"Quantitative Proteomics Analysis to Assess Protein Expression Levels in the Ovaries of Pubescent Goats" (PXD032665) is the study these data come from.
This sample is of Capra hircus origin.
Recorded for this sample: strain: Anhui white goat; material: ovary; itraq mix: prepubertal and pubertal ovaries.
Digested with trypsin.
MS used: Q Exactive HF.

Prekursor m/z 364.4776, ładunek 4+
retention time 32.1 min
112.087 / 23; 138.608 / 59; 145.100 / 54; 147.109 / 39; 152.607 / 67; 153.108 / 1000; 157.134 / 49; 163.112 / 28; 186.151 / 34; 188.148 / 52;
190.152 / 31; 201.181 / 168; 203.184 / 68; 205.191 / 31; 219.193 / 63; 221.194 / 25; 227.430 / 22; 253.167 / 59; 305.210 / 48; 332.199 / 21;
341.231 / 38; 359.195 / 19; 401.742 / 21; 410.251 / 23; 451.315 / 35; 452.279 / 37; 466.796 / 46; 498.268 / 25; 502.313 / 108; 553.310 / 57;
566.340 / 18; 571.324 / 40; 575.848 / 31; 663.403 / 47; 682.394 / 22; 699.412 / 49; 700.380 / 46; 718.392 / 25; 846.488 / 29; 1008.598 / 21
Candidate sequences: {"(itraq8)-FAIRPDK(itraq8)": "90%"}
Calculated monoisotopic mass: 1453.8867 Da; Mass error: -3.7 ppm; Share of listed intensity explained: 16%; Bonds covered: 6 of 6; Order not fixed by the main ion series: none
Fragment ions: 112.09 imm R-NH3, 305.21 cleaved tag, 332.20 y3 2+, 401.74 y4-NH3 2+, 410.25 y4 2+, 451.32 y1, 452.28 b1, 466.80 y5 2+, 502.31 y6 2+, 566.34 y2, 663.40 y3